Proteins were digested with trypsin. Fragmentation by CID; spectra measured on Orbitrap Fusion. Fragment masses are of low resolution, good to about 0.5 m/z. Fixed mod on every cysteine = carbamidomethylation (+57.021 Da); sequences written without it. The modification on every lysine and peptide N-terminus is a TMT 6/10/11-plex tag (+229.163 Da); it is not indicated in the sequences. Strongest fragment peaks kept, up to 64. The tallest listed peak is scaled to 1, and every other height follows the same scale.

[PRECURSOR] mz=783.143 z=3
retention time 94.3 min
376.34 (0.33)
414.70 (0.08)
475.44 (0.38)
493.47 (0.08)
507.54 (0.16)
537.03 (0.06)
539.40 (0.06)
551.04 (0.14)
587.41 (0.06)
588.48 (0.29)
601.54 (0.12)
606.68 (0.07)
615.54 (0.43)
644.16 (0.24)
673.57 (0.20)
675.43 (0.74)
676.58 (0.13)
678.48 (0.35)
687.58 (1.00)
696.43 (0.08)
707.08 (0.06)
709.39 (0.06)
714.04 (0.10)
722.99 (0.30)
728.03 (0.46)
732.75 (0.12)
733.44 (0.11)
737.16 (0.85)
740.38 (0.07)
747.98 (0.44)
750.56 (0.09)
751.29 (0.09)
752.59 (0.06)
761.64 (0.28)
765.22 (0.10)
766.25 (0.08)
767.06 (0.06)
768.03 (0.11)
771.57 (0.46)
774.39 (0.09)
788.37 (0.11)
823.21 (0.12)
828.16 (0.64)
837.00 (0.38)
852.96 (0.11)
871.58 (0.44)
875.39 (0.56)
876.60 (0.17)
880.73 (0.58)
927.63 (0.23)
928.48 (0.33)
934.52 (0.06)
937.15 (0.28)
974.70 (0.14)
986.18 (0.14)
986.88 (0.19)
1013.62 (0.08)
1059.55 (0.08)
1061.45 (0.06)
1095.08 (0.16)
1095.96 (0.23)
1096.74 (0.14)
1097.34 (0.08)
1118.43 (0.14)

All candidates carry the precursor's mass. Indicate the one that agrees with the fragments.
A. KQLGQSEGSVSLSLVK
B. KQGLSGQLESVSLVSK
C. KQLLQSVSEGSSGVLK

Answer: A, KQLGQSEGSVSLSLVK. b and y ions matched in the spectrum: 23 for A, 8 for B and 10 for C.

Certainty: confident, 99%
Peaks accounted for: 376.34 is y1 | 414.70 is b3++ | 475.44 is y2 | 507.54 is b5++ | 551.04 is b6++ or y9-H2O++ | 587.41 is b1 | 588.48 is y3 | 644.16 is b8++ | 675.43 is y4 | 676.58 is y4 13C | 678.48 is b9-H2O++ | 687.58 is b9++ or a2 | 728.03 is b10-H2O++ | 737.16 is b10++ | 771.57 is b11-H2O++ or y5-NH3 | 788.37 is y5 | 828.16 is b12-H2O++ | 837.00 is b12++ | 875.39 is y6 | 880.73 is b13++ | 937.15 is b14++ | 974.70 is y7 | 986.88 is b15++ | 1013.62 is b5